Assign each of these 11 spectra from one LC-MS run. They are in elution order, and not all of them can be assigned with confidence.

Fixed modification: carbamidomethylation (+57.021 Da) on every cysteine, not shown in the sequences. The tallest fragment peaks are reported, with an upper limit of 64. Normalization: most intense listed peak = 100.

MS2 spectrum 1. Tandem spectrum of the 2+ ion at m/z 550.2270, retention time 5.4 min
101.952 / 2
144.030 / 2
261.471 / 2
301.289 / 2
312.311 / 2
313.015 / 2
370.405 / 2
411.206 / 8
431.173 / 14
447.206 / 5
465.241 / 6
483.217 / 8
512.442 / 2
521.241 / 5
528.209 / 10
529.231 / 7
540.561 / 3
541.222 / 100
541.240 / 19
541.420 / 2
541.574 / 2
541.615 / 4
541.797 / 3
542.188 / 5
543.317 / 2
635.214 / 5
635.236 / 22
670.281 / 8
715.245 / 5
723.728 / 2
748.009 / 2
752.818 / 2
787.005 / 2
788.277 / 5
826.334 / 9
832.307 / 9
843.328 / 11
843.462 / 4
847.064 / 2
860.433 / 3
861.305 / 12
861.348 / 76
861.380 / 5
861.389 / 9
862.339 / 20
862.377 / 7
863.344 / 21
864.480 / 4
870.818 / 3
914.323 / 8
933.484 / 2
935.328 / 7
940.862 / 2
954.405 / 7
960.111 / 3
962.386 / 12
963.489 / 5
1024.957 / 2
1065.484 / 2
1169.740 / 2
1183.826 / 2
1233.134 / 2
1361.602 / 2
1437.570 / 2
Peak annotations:
| m/z | ion |
|---|---|
| 635.236 | y5 |
| 861.348 | y7 |
| 431.173 | y7(2+) |
| 962.386 | y8 |
| 843.328 | y7-H2O |
| 447.206 | b4-H2O |
| 935.328 | b8-H2O |
| 541.222 | precursor-H2O(2+) |
Call: HTPETSY(ph)GK, 0.65 / anything else, 0.35

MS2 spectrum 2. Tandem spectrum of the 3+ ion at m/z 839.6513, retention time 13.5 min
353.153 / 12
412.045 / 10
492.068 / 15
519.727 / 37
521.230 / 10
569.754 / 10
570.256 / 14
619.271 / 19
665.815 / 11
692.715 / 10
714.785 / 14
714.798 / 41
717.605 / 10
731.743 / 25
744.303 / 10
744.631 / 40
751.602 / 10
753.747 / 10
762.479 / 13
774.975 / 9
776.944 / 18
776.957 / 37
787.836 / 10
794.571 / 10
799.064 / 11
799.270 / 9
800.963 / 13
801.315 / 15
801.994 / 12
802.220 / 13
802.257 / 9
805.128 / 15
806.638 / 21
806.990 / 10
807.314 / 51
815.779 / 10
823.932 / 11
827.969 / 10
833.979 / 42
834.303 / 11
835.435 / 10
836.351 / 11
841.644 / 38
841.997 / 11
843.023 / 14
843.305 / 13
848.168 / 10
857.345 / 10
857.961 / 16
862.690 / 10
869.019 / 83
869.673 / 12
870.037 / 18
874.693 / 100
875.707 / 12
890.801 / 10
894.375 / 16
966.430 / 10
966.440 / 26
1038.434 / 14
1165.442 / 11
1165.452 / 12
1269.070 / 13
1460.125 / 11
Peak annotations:
| m/z | ion |
|---|---|
| 619.271 | y6 |
| 894.375 | y9 |
| 1038.434 | y11 |
| 519.727 | y11(2+) |
| 731.743 | b13-NH3(2+) |
| 890.801 | b17-NH3(2+) |
| 806.990 | precursor-H3PO4(3+) |
| 833.979 | precursor-NH3(3+) |
Call: S(ph)TPESGDSDKES(ph)VGSSSTSNEGGR, 0.10 / ST(ph)PESGDSDKES(ph)VGSSSTSNEGGR, 0.10 / STPES(ph)GDSDKES(ph)VGSSSTSNEGGR, 0.05 / S(ph)TPESGDS(ph)DKESVGSSSTSNEGGR, 0.05 / anything else, 0.70

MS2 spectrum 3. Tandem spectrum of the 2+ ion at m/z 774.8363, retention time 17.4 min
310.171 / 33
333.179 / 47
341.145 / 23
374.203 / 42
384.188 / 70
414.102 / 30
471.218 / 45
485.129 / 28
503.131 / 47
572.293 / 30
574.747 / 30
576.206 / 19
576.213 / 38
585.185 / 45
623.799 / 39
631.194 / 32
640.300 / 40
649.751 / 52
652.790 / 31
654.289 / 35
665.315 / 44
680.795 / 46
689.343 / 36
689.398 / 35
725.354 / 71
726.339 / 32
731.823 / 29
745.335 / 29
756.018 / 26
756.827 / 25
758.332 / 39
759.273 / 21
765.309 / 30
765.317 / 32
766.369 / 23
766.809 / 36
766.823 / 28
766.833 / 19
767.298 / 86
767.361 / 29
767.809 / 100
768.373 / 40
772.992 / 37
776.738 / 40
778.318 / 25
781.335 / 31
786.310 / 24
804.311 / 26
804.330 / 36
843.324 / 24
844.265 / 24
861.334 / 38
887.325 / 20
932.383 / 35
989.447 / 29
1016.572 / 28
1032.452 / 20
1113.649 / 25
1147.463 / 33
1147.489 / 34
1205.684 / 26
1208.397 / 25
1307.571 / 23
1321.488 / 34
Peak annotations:
| m/z | ion |
|---|---|
| 333.179 | y3 |
| 576.206 | y4 |
| 804.311 | y6 |
| 932.383 | y7 |
| 1147.463 | y9 |
| 745.335 | b8 |
| 786.310 | y6-H2O |
| 384.188 | b5-H2O |
| 471.218 | b6-H2O |
Call: ASGSVSQQDIY(ph)GEK, 0.90

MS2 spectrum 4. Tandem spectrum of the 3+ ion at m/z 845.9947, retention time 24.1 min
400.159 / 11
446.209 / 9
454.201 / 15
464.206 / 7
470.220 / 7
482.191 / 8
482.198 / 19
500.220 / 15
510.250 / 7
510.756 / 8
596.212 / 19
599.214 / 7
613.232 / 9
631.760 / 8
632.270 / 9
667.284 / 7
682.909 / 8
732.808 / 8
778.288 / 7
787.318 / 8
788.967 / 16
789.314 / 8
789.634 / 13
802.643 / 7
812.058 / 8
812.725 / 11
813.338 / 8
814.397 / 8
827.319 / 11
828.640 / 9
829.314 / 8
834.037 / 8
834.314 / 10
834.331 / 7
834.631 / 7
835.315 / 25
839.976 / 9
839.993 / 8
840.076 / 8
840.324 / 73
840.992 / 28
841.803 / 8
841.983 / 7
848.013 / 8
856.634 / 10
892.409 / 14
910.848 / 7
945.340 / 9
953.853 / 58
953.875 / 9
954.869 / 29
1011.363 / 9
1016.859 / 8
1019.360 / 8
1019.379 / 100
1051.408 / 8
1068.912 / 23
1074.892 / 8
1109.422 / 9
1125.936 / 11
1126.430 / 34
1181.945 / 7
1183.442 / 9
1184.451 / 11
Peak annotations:
| m/z | ion |
|---|---|
| 446.209 | y9(2+) |
| 510.250 | y10(2+) |
| 631.760 | y11(2+) |
| 667.284 | y12(2+) |
| 953.853 | y16(2+) |
| 1019.379 | y17(2+) |
| 1068.912 | y18(2+) |
| 1125.936 | y19(2+) |
| 788.967 | y20(3+) |
| 400.159 | b4 |
| 945.340 | y16-NH3(2+) |
| 482.198 | b5-NH3 |
| 613.232 | b6-NH3 |
| 813.338 | precursor-H3PO4(3+) |
| 839.993 | precursor-H2O(3+) |
| 840.324 | precursor-NH3(3+) |
| 510.756 | y10(2+) 13C |
Call: GNNNVMSNY(ph)EAY(ph)KPSTGAMGDR, 0.85 / anything else, 0.15

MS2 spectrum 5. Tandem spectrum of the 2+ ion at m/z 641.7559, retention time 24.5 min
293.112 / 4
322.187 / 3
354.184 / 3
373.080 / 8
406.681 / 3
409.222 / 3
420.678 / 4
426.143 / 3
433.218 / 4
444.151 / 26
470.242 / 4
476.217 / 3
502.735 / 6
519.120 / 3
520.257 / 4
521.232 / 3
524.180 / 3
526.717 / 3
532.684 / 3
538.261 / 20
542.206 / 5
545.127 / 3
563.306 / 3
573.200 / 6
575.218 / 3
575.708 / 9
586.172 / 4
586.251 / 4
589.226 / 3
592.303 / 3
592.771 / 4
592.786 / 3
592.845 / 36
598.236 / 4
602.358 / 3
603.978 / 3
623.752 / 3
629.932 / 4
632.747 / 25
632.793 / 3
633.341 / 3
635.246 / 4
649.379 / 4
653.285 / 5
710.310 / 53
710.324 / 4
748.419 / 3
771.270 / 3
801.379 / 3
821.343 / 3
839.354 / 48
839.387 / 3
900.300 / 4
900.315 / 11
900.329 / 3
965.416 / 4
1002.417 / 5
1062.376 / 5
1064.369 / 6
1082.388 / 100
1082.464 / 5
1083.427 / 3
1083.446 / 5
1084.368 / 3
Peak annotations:
| m/z | ion |
|---|---|
| 322.187 | y2 |
| 409.222 | y3 |
| 538.261 | y4 |
| 653.285 | y5 |
| 710.310 | y6 |
| 839.354 | y7 |
| 1082.388 | y8 |
| 598.236 | y9(2+) |
| 444.151 | b3 |
| 573.200 | b4 |
| 520.257 | y4-H2O |
| 521.232 | y4-NH3 |
| 821.343 | y7-H2O |
| 1064.369 | y8-H2O |
| 532.684 | y8-H2O(2+) |
| 589.226 | y9-H2O(2+) |
| 426.143 | b3-H2O |
| 592.771 | precursor-H3PO4(2+) |
| 632.747 | precursor-H2O(2+) |
| 373.080 | internal-Y(ph)E |
| 545.127 | internal-Y(ph)EGD |
Call: SIY(ph)EGDESFR, 0.99

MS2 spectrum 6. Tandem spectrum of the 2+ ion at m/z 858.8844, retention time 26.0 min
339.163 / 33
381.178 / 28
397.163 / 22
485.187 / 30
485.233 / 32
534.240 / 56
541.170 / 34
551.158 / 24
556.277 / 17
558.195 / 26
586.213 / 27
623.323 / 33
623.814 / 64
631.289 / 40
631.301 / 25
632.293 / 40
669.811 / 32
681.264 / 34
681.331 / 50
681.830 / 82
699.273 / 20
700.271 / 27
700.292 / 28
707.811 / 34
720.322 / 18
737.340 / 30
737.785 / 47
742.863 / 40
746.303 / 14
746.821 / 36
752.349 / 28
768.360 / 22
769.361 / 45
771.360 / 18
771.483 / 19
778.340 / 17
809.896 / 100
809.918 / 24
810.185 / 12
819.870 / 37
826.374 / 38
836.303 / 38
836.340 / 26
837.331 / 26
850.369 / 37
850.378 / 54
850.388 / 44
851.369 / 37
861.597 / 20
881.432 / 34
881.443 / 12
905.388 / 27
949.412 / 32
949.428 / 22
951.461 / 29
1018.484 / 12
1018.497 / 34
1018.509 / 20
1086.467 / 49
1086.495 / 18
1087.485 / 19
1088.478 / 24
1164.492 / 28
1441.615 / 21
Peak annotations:
| m/z | ion |
|---|---|
| 534.240 | y4 |
| 631.289 | y5 |
| 768.360 | y6 |
| 881.432 | y7 |
| 1018.497 | y8 |
| 623.323 | y10(2+) |
| 699.273 | b5 |
| 836.340 | b6 |
| 949.412 | b7 |
| 1086.467 | b8 |
| 1441.615 | b11 |
| 681.264 | b5-H2O |
| 809.896 | precursor-H3PO4(2+) |
| 850.369 | precursor-NH3(2+) |
| 485.187 | internal-PEEE |
Call: Y(ph)LDNIHLHPEEEK, 0.99

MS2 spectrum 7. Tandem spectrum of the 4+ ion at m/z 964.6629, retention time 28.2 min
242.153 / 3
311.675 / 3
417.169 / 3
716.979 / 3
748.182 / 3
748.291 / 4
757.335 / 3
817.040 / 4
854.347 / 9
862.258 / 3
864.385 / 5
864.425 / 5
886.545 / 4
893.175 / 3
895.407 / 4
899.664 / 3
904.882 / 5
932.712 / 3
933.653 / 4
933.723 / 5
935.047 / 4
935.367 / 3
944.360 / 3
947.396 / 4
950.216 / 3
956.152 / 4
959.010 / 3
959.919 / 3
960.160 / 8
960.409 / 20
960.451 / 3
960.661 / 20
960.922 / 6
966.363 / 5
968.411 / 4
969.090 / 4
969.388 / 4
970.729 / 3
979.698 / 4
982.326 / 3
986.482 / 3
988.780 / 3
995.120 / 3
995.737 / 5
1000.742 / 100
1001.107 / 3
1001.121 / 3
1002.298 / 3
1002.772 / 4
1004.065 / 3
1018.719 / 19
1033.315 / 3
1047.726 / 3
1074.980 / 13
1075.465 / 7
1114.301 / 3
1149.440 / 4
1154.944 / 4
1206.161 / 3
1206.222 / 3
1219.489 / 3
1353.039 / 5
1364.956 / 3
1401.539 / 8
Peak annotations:
| m/z | ion |
|---|---|
| 895.407 | y16(2+) |
| 959.919 | y17(2+) |
| 1074.980 | y19(2+) |
| 716.979 | y19(3+) |
| 817.040 | y22(3+) |
| 242.153 | b2 |
| 960.160 | precursor-H2O(4+) |
| 960.409 | precursor-NH3(4+) |
| 960.661 | precursor-NH3(4+) 13C |
Call: QISY(ph)NYSDLDQSNVTEETPEGEEHHPVADTENK, 0.35 / QISYNY(ph)SDLDQSNVTEETPEGEEHHPVADTENK, 0.15 / anything else, 0.50

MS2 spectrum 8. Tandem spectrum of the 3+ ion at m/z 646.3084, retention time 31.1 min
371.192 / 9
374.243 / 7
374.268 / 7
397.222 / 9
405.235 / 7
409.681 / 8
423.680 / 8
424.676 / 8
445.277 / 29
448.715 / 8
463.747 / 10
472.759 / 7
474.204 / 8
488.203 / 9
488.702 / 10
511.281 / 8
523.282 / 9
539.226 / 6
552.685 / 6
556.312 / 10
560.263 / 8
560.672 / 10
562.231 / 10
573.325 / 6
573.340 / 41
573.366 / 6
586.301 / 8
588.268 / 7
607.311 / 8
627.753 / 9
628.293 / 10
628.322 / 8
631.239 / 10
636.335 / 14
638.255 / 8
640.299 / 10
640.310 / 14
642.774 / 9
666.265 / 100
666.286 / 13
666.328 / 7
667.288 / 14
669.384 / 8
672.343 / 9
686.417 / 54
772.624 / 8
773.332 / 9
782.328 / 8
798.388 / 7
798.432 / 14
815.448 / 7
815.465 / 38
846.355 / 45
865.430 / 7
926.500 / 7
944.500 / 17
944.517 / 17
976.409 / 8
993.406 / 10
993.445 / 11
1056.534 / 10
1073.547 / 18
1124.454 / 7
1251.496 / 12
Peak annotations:
| m/z | ion |
|---|---|
| 374.243 | y3 |
| 445.277 | y4 |
| 573.340 | y5 |
| 686.417 | y6 |
| 815.465 | y7 |
| 944.500 | y8 |
| 472.759 | y8(2+) |
| 1073.547 | y9 |
| 636.335 | y11(2+) |
| 666.265 | b5 |
| 993.406 | b8 |
| 1251.496 | b10 |
| 782.328 | b13(2+) |
| 556.312 | y5-NH3 |
| 669.384 | y6-NH3 |
| 798.432 | y7-NH3 |
| 926.500 | y8-H2O |
| 463.747 | y8-H2O(2+) |
| 1056.534 | y9-NH3 |
| 846.355 | b7-H2O |
| 423.680 | b7-H2O(2+) |
| 488.203 | b8-H2O(2+) |
| 773.332 | b13-H2O(2+) |
| 640.299 | precursor-H2O(3+) |
| 371.192 | internal-ELQ |
| 488.702 | b8-H2O(2+) 13C |
Call: HATIY(ph)PTEEELQAVQK, 0.98

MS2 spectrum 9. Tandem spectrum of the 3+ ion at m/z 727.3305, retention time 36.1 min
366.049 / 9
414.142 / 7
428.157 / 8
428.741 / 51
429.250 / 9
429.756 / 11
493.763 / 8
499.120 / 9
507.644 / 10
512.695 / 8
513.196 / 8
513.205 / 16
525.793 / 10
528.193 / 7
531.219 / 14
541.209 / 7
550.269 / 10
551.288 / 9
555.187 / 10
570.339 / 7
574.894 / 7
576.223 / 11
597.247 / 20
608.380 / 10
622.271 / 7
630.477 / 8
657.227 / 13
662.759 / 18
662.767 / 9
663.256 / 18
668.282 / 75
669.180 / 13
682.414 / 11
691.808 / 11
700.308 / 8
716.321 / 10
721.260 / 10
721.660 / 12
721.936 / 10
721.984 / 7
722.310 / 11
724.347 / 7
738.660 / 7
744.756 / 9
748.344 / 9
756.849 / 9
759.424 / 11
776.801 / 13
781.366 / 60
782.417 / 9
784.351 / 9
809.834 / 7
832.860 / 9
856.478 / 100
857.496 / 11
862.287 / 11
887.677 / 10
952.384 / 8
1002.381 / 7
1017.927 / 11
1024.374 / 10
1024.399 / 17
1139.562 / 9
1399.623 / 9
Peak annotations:
| m/z | ion |
|---|---|
| 759.424 | y7 |
| 856.478 | y8 |
| 428.741 | y8(2+) |
| 1399.623 | y12 |
| 700.308 | y12(2+) |
| 756.849 | y13(2+) |
| 597.247 | b5 |
| 668.282 | b6 |
| 781.366 | b7 |
| 1024.399 | b8 |
| 512.695 | b8(2+) |
| 541.209 | b9(2+) |
| 662.759 | b11(2+) |
| 1139.562 | y11-NH3 |
| 691.808 | y12-NH3(2+) |
| 748.344 | y13-NH3(2+) |
| 952.384 | b17-NH3(2+) |
| 721.660 | precursor-NH3(3+) |
| 414.142 | internal-IY(ph)G |
| 428.157 | internal-AIY(ph) |
| 513.196 | b8(2+) 13C |
| 663.256 | b11(2+) 13C |
Call: HIDCAAIY(ph)GNEPEIGEALK, 0.90

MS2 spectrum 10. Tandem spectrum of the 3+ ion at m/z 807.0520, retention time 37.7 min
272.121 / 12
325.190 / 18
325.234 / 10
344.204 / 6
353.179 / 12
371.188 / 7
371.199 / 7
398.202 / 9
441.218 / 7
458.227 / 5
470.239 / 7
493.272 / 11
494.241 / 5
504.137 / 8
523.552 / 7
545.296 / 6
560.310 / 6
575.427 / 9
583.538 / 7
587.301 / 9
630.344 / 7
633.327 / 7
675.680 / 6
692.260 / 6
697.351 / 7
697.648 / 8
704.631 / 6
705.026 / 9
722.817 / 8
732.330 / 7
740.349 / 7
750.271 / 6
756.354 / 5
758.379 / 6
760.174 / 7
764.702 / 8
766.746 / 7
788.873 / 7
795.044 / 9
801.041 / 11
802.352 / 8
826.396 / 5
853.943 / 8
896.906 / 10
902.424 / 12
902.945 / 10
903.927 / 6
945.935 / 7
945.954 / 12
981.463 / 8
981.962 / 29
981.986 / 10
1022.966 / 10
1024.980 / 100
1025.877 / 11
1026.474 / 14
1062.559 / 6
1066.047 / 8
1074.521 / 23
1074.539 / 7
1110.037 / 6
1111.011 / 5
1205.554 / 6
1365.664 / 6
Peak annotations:
| m/z | ion |
|---|---|
| 630.344 | y6 |
| 1205.554 | y11 |
| 902.424 | y16(2+) |
| 945.954 | y17(2+) |
| 981.463 | y18(2+) |
| 1024.980 | y19(2+) |
| 1074.521 | y20(2+) |
| 1110.037 | y21(2+) |
| 272.121 | b3 |
| 371.188 | b4 |
| 458.227 | b5 |
| 1022.966 | b20(2+) |
| 722.817 | y13-H2O(2+) |
| 353.179 | b4-H2O |
| 826.396 | b9-H2O |
| 801.041 | precursor-H2O(3+) |
Call: EAAVSASDILQESAIHS(ph)PGTVEK, 0.80 / EAAVSASDILQES(ph)AIHSPGTVEK, 0.10

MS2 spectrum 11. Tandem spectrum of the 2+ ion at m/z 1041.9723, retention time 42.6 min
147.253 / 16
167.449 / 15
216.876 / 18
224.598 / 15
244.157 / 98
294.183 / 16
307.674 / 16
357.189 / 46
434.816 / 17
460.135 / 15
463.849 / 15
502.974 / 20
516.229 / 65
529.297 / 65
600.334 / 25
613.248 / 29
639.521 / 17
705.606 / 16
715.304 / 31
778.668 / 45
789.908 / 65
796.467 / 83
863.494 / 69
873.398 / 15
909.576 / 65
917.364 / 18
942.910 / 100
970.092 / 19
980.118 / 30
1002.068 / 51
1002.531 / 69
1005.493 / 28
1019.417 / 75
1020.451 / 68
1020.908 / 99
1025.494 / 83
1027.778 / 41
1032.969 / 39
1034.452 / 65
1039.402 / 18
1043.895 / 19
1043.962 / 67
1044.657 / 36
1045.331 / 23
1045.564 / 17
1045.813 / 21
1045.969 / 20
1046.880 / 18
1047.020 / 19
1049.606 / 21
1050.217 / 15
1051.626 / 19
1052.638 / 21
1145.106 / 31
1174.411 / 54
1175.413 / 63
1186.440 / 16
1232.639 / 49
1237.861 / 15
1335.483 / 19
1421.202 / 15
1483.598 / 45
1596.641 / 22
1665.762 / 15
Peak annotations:
| m/z | ion |
|---|---|
| 529.297 | y5 |
| 600.334 | y6 |
| 1174.411 | b8 |
| 1483.598 | b11 |
| 1032.969 | precursor-H2O(2+) |
| 1175.413 | b8 13C |
Call: RFGPY(ph)Y(ph)TEPVIAGLDPK, 0.60 / anything else, 0.40

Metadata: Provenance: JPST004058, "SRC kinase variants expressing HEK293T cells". This sample is of Homo sapiens origin. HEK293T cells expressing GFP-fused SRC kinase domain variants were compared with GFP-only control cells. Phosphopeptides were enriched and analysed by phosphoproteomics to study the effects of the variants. Sample conditions: strain: HEK293T; material: cell lysate; extract: TiO2 phosphopeptide enrichment. Proteolytic enzyme: trypsin.